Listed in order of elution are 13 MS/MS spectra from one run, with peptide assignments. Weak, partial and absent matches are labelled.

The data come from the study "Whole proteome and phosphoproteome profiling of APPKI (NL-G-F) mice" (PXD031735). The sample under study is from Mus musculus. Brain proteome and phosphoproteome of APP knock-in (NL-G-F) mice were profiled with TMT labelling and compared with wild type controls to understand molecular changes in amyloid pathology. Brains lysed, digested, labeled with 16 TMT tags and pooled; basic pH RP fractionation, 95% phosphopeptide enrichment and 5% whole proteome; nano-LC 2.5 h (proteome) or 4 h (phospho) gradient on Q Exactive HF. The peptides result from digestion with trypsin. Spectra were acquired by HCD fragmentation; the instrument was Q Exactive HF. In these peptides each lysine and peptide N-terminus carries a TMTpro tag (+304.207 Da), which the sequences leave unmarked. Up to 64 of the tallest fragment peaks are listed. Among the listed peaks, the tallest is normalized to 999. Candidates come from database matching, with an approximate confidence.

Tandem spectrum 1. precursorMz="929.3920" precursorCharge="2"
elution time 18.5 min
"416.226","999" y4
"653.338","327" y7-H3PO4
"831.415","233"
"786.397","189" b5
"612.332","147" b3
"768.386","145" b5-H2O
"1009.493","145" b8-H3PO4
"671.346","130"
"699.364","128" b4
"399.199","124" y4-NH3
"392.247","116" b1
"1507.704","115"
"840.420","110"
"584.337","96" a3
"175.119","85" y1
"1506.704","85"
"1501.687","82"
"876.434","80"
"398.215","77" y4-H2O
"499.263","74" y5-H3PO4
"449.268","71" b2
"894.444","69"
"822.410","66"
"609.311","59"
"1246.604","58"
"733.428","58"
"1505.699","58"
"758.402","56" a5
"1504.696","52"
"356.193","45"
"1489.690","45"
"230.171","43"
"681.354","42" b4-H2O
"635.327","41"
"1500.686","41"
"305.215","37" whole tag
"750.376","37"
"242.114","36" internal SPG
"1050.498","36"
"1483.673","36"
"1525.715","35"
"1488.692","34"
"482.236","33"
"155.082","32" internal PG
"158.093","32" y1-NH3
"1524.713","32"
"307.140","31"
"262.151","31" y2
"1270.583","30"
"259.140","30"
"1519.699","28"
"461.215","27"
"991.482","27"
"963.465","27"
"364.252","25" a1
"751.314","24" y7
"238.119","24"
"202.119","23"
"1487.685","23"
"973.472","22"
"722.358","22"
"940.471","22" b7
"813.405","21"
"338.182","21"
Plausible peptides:
#1 SGYSSPGS(ph)PGT(ph)PGSR (0.98)
Mods: phosphorylation on S8 and phosphorylation on T11 | Calculated mass: 1856.7668 Da | Bond coverage: 10 of 14 | Protein: Microtubule-associated protein tau (Mapt, P10637) | Observed mass: 1856.769 Da

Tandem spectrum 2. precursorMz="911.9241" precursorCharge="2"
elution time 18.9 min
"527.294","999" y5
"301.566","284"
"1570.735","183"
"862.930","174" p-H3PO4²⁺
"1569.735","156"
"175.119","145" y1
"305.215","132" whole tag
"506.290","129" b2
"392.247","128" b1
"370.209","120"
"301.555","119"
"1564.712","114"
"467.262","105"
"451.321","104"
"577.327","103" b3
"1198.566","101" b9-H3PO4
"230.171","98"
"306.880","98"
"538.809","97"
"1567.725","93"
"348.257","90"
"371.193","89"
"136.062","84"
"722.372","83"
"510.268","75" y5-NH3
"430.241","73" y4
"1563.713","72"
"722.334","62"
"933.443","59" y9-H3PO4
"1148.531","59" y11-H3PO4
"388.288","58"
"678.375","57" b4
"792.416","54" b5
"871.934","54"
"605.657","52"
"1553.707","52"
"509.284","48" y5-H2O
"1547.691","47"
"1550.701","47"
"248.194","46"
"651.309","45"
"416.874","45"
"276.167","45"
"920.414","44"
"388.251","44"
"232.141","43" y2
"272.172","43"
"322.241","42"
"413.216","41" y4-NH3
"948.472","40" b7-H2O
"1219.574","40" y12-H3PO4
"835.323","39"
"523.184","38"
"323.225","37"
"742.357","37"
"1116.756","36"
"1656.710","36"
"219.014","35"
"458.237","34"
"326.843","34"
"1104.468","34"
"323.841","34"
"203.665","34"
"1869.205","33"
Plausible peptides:
#1 SNATNSSYS(ph)PPTGR (0.75)
#2 SNATNSS(ph)YSPPTGR (0.15)
#3 SNATNS(ph)SYSPPTGR (0.10)
The peaks do not settle the modification site.
Protein: Rho guanine nucleotide exchange factor TIAM1 (Tiam1, Q60610) | Observed mass: 1821.834 Da

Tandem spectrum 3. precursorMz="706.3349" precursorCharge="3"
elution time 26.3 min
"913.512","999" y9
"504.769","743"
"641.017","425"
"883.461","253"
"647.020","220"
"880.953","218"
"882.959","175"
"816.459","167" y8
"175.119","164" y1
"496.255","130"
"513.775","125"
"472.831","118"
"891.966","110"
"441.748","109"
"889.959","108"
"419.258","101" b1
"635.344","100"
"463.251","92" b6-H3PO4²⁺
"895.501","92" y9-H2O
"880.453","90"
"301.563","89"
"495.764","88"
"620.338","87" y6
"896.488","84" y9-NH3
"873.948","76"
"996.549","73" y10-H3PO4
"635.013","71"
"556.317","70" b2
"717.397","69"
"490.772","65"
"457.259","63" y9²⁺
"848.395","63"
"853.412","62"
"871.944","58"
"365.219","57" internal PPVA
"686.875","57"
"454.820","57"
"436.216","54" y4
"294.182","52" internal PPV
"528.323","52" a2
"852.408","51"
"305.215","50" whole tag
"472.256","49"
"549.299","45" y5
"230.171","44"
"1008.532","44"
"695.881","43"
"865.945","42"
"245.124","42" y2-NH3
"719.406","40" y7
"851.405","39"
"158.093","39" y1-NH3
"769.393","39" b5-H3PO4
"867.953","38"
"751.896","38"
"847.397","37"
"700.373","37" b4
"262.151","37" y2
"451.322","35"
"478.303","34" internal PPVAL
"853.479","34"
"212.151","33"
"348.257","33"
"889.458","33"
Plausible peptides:
#1 NHSGS(ph)RT(ph)PPVALSSSR (0.70)
#2 NHS(ph)GSRT(ph)PPVALSSSR (0.25)
The peaks do not settle the modification site.
Protein: Serine/arginine repetitive matrix protein 2 (Srrm2, Q8BTI8) | Observed mass: 2115.983 Da

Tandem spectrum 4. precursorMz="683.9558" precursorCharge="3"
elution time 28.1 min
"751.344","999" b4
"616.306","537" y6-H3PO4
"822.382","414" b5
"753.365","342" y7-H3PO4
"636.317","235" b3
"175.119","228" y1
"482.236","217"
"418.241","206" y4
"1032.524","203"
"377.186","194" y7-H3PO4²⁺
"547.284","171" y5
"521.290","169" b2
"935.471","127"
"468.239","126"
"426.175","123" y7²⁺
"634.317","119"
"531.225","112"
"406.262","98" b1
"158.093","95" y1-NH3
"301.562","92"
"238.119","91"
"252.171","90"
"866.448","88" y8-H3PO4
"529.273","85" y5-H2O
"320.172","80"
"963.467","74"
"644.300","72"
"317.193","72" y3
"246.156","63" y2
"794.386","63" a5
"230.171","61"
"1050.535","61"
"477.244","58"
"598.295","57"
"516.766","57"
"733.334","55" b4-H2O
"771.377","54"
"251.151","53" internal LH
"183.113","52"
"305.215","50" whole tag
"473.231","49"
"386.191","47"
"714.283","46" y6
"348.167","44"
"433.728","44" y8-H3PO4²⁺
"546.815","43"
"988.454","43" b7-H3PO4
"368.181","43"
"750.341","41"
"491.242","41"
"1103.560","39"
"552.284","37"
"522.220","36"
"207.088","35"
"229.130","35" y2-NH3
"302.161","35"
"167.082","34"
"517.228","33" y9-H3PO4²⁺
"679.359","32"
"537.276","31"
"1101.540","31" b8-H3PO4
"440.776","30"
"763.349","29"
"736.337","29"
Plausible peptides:
#1 TDDDAPS(ph)LHS(ph)ETAAR (0.99)
Mods: phosphorylation on S7 and phosphorylation on S10 | Calculated mass: 2048.8414 Da | Bond coverage: 12 of 14 | Protein: Metabotropic glutamate receptor 5 (Grm5, Q3UVX5) | Observed mass: 2048.846 Da

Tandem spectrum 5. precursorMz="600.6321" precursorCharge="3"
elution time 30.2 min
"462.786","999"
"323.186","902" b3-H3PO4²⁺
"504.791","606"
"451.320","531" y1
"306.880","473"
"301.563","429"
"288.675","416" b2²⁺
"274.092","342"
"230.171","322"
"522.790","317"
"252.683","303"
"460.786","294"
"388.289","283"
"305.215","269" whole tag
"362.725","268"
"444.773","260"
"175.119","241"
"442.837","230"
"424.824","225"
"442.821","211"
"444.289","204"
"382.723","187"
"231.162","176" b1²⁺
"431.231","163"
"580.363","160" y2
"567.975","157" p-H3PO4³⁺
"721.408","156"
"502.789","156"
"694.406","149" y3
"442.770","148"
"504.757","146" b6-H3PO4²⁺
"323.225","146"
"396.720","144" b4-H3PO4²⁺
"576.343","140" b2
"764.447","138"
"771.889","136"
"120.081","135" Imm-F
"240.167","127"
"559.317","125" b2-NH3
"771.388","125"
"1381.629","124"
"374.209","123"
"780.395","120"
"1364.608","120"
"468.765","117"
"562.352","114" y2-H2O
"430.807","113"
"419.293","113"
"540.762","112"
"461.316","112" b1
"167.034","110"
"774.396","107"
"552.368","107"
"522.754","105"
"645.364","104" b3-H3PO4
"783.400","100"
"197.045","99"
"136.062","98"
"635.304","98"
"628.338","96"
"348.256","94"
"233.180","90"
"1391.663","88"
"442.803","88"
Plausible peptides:
#1 RDS(ph)FSENEK (0.99)
Mods: phosphorylation on S3 | Calculated mass: 1798.8748 Da | Bond coverage: 5 of 8 | Observed mass: 1798.874 Da

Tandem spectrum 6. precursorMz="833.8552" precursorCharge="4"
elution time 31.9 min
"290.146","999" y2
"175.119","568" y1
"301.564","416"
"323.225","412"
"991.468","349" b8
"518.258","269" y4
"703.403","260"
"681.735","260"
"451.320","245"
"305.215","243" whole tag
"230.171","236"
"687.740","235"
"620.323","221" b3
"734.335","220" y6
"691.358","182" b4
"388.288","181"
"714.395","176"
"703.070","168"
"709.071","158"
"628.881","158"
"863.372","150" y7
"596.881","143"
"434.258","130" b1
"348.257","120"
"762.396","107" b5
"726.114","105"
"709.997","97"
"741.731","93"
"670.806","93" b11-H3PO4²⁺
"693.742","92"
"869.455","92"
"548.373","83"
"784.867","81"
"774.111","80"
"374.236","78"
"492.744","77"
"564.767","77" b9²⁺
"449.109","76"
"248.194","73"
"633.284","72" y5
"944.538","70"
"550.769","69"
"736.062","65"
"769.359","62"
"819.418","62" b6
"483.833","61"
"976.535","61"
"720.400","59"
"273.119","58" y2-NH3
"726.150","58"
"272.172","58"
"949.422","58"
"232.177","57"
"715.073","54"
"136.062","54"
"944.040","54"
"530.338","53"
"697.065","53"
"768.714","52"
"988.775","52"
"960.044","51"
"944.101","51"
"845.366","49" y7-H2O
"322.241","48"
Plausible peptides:
#1 EGEAAGGDHET(ph)ESTS(ph)DKETDIDDR (0.35)
#2 EGEAAGGDHET(ph)ES(ph)TSDKETDIDDR (0.30)
#3 EGEAAGGDHET(ph)EST(ph)SDKETDIDDR (0.15)
#4 EGEAAGGDHETES(ph)TS(ph)DKETDIDDR (0.05)
The peaks do not settle the modification site.
Protein: Phosphatidate cytidylyltransferase 1 (Cds1, P98191) | Observed mass: 3331.392 Da

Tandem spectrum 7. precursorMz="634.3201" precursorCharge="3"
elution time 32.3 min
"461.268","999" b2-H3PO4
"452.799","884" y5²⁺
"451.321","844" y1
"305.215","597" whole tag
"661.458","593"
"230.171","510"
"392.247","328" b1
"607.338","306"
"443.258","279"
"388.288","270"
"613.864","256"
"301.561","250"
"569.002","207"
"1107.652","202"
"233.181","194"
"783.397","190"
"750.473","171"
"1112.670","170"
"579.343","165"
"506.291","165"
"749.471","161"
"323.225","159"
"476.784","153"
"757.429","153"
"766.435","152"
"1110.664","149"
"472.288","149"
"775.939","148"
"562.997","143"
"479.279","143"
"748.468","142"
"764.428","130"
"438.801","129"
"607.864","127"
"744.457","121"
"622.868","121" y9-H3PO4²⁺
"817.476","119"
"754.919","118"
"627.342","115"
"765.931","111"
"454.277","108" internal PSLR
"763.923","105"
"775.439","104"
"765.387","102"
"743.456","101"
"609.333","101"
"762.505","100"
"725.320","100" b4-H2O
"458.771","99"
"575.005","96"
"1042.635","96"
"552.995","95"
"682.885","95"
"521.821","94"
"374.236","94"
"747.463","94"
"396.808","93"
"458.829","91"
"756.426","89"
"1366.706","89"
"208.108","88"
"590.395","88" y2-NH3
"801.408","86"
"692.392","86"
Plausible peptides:
#1 SS(ph)PSSS(ph)PSLRK (0.45)
#2 SS(ph)PS(ph)SSPSLRK (0.30)
#3 SS(ph)PSS(ph)SPSLRK (0.10)
The peaks do not settle the modification site.
Protein: Protein Aster-A (Gramd1a, Q8VEF1) | Observed mass: 1899.938 Da

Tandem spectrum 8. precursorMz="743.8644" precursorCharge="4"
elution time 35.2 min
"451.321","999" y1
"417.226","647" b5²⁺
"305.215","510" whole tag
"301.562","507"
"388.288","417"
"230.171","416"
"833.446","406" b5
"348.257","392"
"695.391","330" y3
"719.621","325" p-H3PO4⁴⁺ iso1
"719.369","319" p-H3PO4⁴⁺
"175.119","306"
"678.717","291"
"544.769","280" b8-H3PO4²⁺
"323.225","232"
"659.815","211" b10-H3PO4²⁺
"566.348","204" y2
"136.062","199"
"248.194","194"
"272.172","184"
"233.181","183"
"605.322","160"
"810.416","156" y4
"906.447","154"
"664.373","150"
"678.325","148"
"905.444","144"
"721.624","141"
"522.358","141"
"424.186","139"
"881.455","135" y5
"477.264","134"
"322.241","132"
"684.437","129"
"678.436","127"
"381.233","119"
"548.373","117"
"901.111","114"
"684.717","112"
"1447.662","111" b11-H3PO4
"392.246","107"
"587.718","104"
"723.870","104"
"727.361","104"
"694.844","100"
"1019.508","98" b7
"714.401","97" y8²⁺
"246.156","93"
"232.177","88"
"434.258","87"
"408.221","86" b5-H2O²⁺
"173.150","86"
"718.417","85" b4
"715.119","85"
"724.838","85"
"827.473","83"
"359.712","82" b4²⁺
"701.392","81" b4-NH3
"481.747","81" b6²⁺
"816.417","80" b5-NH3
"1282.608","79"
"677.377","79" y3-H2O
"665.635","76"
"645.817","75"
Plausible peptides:
#1 GRAEDEGS(ph)TEEGGKADEDK (0.95)
Mods: phosphorylation on S8 | Calculated mass: 2971.4230 Da | Bond coverage: 10 of 18 | Protein: Transcription elongation factor A protein-like 5 (Tceal5, Q8CCT4) | Observed mass: 2971.428 Da

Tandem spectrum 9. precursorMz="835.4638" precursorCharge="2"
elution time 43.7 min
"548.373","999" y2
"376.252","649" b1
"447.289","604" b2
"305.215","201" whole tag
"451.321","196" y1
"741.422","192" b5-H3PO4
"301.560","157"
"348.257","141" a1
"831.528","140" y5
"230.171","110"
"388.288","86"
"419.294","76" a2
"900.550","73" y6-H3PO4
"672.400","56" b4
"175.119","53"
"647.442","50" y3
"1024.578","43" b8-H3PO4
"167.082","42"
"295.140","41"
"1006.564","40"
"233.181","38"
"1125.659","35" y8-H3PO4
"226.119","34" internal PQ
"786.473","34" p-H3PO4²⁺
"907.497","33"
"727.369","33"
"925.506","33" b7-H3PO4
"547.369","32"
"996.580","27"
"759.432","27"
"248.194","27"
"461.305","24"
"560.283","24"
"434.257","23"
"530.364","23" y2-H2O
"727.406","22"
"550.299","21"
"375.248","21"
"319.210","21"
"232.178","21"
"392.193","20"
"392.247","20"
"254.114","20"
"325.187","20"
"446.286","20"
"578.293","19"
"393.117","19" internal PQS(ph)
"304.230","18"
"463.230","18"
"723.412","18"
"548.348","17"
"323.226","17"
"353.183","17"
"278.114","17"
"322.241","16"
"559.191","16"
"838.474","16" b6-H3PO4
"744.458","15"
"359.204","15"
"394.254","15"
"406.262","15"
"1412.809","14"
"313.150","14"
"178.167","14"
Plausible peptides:
#1 AAPQS(ph)PSVPK (0.98)
Mods: phosphorylation on S5 | Calculated mass: 1668.9097 Da | Bond coverage: 7 of 9 | Protein: Nuclear pore complex protein Nup155 (Nup155, Q99P88) | Observed mass: 1668.913 Da

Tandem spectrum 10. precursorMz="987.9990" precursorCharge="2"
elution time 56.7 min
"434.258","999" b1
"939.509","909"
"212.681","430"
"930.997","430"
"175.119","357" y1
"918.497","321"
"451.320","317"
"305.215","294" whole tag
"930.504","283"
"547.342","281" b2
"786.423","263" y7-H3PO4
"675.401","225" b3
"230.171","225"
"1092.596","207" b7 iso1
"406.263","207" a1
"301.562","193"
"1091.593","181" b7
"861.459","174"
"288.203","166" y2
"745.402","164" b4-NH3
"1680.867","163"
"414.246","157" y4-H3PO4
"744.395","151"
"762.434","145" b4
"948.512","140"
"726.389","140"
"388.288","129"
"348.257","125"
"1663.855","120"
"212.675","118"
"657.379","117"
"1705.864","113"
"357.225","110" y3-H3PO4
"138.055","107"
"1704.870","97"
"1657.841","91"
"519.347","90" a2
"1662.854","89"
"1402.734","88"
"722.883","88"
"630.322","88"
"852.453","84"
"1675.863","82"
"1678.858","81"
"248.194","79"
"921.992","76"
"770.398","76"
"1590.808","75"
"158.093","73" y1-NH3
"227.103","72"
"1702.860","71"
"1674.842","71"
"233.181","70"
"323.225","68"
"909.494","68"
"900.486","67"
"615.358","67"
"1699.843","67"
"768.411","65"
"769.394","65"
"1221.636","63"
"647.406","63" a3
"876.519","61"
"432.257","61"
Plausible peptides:
#1 EIQSITDESRGS(ph)IR (0.65)
#2 EIQSITDES(ph)RGSIR (0.35)
The peaks do not settle the modification site.
Protein: Solute carrier family 12 member 5 (Slc12a5, Q91V14) | Observed mass: 1973.983 Da

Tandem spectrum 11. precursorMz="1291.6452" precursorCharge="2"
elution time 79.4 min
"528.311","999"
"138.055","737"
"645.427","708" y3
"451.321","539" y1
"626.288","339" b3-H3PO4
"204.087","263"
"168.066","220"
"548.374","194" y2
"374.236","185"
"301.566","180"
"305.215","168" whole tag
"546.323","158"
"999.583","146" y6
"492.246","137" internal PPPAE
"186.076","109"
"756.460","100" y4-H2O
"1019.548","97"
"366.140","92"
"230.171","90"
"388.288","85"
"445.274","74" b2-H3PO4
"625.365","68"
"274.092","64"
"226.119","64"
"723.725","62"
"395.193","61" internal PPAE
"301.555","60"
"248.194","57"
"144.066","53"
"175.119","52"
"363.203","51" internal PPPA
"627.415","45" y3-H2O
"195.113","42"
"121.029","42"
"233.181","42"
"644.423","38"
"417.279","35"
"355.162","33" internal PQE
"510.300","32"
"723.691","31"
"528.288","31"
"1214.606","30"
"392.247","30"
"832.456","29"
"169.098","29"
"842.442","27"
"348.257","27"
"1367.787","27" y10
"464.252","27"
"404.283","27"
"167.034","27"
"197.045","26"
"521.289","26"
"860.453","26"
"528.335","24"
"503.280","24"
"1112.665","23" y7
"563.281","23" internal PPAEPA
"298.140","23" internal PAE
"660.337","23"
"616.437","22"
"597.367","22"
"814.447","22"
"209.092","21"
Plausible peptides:
#1 S(ph)AT(ph)PPPAEPASLPQEPPK (0.70)
#2 S(ph)ATPPPAEPAS(ph)LPQEPPK (0.15)
The peaks do not settle the modification site.
Protein: Ras GTPase-activating protein-binding protein 2 (G3bp2, P97379) | Observed mass: 2581.276 Da

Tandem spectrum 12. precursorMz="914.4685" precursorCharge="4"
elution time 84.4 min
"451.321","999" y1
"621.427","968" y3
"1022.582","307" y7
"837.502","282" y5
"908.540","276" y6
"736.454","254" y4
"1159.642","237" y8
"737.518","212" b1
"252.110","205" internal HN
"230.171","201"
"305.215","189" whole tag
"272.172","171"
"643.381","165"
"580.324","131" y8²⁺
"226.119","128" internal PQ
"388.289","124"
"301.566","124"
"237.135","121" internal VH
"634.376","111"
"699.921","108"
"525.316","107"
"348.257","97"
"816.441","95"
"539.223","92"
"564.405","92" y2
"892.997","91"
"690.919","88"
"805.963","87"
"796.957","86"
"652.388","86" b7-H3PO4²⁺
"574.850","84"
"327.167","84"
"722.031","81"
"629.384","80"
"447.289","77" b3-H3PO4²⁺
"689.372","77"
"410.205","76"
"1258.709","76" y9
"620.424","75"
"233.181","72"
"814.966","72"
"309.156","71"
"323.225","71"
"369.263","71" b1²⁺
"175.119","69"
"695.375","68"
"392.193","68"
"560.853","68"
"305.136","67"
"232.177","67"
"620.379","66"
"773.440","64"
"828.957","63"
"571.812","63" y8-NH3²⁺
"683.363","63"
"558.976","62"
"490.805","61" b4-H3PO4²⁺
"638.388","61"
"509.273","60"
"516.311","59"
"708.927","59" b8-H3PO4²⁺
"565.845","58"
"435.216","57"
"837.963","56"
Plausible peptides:
#1 KSS(ph)SSVHLM(ox)EPQT(ph)TVVHNATDGIK (0.30)
#2 KSS(ph)SSVHLM(ox)EPQTT(ph)VVHNATDGIK (0.20)
#3 KS(ph)SSSVHLM(ox)EPQT(ph)TVVHNATDGIK (0.15)
#4 KS(ph)SSSVHLM(ox)EPQTT(ph)VVHNATDGIK (0.10)
The peaks do not settle the modification site.
Observed mass: 3653.845 Da

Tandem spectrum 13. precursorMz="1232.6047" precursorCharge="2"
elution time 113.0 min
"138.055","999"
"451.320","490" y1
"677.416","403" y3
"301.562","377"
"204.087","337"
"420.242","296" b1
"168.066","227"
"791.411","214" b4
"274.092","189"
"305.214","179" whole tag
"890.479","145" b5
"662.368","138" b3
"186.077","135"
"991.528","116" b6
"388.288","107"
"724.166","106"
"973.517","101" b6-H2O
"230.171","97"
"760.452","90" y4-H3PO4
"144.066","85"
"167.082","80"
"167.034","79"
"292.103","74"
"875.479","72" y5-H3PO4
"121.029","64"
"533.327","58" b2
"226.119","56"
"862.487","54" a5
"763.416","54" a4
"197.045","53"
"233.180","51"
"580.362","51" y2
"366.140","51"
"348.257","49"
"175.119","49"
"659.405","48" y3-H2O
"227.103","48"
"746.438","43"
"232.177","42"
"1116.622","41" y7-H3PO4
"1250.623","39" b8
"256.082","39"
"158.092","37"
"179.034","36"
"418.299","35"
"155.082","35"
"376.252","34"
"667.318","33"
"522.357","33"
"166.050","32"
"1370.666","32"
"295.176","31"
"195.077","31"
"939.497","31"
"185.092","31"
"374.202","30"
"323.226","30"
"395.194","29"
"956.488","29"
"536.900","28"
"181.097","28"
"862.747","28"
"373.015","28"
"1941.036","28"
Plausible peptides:
#1 DLEEVTMQLQDT(ph)PEK (0.90)
Mods: phosphorylation on T12 | Calculated mass: 2463.2101 Da | Bond coverage: 10 of 14 | Protein: Gamma-aminobutyric acid type B receptor subunit 2 (Gabbr2, Q80T41) | Observed mass: 2463.195 Da